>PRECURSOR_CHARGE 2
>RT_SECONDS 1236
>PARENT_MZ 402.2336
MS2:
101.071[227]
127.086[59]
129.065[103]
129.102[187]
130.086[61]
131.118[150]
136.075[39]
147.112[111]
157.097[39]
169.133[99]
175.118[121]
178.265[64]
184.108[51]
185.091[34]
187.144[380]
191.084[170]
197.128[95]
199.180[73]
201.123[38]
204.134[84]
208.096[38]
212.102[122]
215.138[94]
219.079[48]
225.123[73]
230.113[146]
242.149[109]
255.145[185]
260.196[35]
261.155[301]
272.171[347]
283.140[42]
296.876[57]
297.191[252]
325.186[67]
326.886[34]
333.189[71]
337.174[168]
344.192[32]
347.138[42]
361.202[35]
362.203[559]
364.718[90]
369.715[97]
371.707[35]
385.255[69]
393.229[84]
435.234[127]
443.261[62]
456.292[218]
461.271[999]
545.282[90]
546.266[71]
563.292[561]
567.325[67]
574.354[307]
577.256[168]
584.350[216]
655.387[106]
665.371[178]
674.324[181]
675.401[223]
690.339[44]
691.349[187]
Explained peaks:
- y1 +K, 147.112
- y2 +G, 204.134
- y3 +G, 261.155
- y4 +T, 362.203
- y5 +V, 461.271
- y6 +I, 574.354
- y7 +T, 675.401
- b2 +GA, 129.065
- b3 +T, 230.113
- y1-H2O, 129.102
- y1-NH3, 130.086
- y4-H2O, 344.192
- y5-H2O, 443.261
- y8-H2O^2, 364.718
- b3-H2O, 212.102
- b4-H2O, 325.186
- a2, 101.071
- precursor-H2O^2, 393.229
First choice: GATIVTGGK
Conf.: very strong, 99%
Modifications: none; Elemental formula: C34H62N10O12; Precursor error: -2.8 ppm; Explained intensity: 41%; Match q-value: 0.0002; Protein match: Succinate-semialdehyde dehydrogenase (ALDH5A1, A0A096NLC1); Precursor neutral mass: 802.453 Da; Stretches of unproven order: G1-A2
Apparently also in the isolation window: M[+15.9949]AQALPR [z=2] - y1 175.118, b2 219.079, y2 272.171, b3 347.138, y3 385.255, y4 456.292, y5 584.350, y6 655.387

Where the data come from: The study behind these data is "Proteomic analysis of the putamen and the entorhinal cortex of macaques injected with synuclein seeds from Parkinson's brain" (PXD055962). The protease here was trypsin. MS2 spectra: HCD, acquired on Orbitrap Fusion Lumos.